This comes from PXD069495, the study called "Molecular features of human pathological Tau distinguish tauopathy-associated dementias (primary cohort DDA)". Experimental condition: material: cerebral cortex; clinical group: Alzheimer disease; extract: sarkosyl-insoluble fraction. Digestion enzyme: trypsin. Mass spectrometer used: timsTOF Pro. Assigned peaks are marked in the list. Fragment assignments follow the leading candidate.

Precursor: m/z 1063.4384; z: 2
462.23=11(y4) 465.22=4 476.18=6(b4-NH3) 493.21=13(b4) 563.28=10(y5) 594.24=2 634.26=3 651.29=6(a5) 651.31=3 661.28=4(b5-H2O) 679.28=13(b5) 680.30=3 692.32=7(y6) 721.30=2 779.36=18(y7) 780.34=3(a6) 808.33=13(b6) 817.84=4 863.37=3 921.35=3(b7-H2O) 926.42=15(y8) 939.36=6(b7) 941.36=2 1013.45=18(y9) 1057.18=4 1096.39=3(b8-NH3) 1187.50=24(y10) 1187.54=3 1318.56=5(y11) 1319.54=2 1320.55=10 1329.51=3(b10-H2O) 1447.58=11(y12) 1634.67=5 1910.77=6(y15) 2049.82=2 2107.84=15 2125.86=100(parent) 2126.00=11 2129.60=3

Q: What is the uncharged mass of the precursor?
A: The expression (m/z − 1.00728) × 2 evaluates to 2124.862 Da.

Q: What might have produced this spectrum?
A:
1) SQNYWEMC(pam)SFSETEASR | near certain, 99%

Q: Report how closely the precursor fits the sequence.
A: The m/z should be 1063.4331 in theory, so the error is +5.0 ppm.

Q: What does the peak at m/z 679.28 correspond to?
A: The m/z 679.28 peak is b5, meaning the first 5 residues (SQNYW), charge 1+.